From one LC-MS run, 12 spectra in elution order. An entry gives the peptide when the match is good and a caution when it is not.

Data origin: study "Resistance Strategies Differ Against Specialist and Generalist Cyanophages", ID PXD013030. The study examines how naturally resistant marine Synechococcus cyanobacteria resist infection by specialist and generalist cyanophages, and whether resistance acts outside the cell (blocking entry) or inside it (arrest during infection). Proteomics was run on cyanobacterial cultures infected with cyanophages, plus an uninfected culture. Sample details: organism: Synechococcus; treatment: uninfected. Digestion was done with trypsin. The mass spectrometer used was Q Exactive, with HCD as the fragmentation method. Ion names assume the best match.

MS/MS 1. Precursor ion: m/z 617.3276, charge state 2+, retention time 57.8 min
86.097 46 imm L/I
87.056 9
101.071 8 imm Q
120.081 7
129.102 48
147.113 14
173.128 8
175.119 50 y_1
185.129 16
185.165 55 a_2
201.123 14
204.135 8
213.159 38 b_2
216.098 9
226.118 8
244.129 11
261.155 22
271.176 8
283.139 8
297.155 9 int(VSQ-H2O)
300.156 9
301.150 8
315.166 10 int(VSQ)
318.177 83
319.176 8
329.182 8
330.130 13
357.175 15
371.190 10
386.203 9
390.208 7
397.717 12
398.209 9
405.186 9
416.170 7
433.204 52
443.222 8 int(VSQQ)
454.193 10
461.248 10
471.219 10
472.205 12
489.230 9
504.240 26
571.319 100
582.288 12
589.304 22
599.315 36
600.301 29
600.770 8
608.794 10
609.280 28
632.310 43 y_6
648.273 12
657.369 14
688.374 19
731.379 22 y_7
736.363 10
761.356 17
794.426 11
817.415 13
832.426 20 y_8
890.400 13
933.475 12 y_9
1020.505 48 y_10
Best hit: VLSTTVSQQGGR isolated at M+1
Posterior probability: 0.90

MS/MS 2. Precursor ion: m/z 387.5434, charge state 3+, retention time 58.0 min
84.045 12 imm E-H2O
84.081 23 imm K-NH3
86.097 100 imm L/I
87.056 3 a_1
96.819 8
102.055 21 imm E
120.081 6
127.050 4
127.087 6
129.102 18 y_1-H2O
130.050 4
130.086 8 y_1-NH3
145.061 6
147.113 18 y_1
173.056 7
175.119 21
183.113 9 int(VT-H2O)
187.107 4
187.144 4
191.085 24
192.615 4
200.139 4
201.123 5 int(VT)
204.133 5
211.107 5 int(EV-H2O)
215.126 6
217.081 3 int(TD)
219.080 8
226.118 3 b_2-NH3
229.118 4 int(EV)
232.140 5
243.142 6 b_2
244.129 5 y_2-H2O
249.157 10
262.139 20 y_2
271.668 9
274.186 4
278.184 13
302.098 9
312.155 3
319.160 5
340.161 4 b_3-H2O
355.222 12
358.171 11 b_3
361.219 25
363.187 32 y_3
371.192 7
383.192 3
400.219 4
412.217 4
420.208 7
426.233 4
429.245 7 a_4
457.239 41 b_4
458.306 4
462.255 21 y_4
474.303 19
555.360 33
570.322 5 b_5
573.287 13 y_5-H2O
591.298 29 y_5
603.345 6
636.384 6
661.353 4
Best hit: (cam)-GKDVIEVTDK
Posterior probability: 0.65
Runners-up: GK(cam)DVIEVTDK (0.10)
Localization is not certain.

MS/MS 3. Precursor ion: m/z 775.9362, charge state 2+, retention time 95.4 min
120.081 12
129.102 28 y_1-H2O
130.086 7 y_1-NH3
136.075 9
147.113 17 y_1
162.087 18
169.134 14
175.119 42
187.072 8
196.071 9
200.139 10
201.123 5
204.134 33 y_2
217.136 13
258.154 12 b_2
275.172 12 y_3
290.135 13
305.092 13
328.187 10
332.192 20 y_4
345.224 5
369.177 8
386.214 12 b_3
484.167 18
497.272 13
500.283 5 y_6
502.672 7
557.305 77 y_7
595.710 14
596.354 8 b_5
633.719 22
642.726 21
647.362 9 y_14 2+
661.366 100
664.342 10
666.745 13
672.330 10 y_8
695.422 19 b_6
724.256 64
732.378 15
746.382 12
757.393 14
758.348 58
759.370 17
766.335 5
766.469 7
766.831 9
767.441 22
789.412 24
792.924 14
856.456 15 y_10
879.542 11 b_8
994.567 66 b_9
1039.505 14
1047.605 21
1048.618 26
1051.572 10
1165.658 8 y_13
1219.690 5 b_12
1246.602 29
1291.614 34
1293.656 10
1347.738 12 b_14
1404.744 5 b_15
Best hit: TRQPLVAIDGPAGAGK
Posterior probability: 0.99

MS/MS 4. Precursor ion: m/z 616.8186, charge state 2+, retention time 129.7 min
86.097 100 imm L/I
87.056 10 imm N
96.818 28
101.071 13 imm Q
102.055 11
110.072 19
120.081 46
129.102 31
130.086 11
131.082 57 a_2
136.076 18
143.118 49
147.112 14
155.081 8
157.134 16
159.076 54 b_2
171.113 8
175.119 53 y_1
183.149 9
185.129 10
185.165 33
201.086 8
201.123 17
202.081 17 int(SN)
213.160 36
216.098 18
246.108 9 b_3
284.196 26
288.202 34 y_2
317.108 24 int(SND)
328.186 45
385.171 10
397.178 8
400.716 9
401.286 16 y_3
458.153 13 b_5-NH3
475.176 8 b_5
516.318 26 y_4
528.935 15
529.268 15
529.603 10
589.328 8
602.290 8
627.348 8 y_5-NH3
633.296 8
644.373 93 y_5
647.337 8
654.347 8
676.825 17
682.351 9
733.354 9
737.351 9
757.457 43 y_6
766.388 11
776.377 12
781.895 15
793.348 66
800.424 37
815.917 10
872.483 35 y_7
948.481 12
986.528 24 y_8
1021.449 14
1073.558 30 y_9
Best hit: SASNDIQDIIR isolated at M+1
Posterior probability: 0.99

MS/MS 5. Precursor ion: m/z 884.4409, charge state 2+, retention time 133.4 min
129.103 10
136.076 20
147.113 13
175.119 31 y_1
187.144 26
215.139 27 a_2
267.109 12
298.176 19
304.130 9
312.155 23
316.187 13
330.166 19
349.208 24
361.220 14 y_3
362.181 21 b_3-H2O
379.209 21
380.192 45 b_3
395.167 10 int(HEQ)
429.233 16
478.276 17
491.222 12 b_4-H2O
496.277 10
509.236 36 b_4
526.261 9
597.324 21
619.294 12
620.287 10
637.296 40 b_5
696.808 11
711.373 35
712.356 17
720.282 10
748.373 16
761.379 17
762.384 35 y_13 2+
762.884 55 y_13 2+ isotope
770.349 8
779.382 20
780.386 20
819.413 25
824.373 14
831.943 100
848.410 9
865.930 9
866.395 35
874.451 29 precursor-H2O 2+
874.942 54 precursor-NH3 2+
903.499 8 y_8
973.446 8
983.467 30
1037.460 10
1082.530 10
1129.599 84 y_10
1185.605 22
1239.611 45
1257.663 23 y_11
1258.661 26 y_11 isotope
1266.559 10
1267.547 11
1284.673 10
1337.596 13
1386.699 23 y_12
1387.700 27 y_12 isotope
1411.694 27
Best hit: EIHEQPETAALWVSR isolated at M+2
Posterior probability: 0.90

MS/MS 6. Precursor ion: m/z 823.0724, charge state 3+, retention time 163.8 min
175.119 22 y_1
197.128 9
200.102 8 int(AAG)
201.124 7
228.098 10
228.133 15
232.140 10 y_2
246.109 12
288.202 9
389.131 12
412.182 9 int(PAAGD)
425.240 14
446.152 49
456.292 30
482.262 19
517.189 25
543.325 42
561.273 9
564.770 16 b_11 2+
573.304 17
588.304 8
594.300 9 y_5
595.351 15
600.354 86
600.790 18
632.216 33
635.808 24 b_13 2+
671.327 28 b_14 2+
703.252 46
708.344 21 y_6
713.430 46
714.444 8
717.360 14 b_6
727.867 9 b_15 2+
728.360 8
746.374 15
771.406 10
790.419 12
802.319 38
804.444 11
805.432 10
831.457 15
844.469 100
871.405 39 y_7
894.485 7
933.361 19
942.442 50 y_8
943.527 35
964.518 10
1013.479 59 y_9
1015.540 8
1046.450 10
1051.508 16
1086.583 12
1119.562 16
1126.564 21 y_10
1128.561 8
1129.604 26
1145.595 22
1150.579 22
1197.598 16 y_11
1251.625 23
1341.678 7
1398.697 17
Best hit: (cam)-LKAM(ox)EAPAAGDAAALAAYNNTFGR
Posterior probability: 0.20
Runners-up: LK(cam)AM(ox)EAPAAGDAAALAAYNNTFGR (0.10)
Localization is not certain.

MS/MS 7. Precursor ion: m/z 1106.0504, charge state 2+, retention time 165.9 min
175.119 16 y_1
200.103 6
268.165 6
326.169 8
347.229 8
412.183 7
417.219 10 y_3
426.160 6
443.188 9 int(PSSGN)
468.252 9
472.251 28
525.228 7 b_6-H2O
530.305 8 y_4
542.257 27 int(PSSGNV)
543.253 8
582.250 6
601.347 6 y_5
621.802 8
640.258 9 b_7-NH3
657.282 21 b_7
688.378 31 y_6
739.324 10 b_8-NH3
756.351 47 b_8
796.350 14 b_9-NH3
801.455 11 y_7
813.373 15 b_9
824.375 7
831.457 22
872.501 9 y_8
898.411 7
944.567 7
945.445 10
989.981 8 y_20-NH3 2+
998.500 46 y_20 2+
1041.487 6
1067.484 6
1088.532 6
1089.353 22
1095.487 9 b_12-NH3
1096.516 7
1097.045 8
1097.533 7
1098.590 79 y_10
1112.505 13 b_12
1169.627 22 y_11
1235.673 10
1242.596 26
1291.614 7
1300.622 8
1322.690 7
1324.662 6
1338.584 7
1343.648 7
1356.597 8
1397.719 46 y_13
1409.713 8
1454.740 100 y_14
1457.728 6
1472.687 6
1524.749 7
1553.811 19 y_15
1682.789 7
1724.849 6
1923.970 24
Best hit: VDPSSGNVGPMAPEAISALQNR isolated at M+1
Posterior probability: 0.99

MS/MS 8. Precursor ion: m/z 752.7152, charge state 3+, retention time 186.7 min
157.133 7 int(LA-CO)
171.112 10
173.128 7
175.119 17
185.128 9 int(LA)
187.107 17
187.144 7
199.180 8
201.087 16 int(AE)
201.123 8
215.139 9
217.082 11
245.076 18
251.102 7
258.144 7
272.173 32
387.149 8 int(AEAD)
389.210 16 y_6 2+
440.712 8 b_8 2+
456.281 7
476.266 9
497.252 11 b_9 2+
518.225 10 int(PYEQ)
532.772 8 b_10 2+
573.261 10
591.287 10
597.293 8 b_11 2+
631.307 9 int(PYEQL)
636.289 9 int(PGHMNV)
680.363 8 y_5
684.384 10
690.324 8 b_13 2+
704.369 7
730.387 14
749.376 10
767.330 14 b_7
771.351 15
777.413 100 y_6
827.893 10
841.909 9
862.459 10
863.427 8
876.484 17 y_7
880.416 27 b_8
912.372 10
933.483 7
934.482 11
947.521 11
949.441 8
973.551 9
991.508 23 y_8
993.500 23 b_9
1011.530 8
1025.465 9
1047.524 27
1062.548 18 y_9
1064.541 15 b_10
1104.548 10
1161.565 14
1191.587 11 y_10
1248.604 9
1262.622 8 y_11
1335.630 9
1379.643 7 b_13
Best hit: MPGHMNVLLAEADVPYEQLK isolated at M+1
Posterior probability: 0.90

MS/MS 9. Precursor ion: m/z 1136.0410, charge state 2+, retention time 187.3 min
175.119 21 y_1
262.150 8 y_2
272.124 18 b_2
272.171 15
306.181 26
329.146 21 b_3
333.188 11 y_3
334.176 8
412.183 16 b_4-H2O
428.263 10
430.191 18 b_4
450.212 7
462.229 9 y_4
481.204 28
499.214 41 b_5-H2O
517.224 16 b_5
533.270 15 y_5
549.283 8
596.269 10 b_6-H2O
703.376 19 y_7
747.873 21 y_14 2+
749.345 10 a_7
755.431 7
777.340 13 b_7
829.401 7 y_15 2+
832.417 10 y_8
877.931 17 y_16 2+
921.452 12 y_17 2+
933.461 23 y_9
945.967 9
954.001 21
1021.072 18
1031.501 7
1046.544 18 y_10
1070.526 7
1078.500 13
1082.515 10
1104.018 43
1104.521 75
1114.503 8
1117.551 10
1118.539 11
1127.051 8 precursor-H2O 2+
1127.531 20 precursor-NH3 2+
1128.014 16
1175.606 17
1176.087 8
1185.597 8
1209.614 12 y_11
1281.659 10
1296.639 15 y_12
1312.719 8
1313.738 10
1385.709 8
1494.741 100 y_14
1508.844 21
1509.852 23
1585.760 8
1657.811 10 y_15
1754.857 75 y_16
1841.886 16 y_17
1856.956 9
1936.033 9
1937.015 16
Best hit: (cam)-VDGTSPYPTSYLTEGLAEASR
Posterior probability: 0.65
Runners-up: VD(cam)GTSPYPTSYLTEGLAEASR (0.10)
Localization is not certain.

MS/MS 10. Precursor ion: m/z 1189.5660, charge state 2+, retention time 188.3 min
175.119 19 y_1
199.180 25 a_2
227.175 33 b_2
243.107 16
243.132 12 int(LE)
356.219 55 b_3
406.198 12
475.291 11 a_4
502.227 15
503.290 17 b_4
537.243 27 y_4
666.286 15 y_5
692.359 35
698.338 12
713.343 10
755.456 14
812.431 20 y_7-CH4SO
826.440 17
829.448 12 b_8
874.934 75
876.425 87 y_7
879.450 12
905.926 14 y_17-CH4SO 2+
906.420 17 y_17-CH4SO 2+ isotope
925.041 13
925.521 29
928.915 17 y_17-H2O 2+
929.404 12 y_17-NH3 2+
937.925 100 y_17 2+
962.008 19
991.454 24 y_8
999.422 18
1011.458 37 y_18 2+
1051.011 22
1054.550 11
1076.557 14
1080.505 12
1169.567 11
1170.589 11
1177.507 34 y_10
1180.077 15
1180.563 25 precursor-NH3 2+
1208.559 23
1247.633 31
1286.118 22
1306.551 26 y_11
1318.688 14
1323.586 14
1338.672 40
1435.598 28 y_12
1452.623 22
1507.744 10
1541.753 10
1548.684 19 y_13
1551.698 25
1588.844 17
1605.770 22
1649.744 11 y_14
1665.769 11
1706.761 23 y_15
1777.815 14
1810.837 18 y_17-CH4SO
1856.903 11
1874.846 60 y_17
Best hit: LLEFPAGTLEEGEDPLESM(ox)QR isolated at M+1
Posterior probability: 0.99

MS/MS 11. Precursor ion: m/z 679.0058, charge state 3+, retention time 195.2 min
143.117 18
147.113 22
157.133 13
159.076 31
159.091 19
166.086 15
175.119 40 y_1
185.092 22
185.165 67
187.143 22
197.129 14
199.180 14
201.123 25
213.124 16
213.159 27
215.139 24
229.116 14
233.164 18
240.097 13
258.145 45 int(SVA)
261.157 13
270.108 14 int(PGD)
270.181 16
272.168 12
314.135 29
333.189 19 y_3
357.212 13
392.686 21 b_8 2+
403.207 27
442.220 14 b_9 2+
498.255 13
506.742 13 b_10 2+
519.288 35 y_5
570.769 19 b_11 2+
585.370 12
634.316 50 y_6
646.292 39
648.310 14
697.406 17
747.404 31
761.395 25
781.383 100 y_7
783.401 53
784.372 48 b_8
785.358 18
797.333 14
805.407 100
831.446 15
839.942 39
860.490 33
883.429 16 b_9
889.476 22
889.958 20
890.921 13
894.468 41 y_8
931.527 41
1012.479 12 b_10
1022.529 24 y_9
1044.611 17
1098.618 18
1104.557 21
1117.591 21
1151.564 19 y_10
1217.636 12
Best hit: M(ox)KPGDPAAVEQLFDSVASR isolated at M+1
Posterior probability: 0.55
Runners-up: MKP(ox)GDPAAVEQLFDSVASR isolated at M+1 (0.40)
Localization is not certain.

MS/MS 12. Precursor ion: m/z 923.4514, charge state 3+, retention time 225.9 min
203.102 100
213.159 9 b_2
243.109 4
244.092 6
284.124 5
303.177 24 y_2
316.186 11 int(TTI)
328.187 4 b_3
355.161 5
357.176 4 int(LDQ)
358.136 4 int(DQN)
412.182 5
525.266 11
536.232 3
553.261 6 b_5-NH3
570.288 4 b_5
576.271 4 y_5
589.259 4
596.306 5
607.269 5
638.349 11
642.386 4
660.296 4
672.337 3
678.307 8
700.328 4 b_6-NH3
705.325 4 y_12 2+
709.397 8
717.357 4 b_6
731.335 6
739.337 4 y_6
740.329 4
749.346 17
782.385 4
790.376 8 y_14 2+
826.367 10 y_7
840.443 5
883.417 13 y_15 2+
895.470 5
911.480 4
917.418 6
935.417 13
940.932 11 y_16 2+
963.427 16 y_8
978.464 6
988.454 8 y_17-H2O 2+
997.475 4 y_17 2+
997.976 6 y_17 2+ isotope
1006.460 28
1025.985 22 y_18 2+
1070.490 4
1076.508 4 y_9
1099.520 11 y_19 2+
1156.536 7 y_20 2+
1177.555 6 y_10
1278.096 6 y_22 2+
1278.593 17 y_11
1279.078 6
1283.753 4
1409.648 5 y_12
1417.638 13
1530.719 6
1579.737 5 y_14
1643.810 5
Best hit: VLDQNFGLDWGLMTTIHSYTGDQR isolated at M+1
Posterior probability: 0.90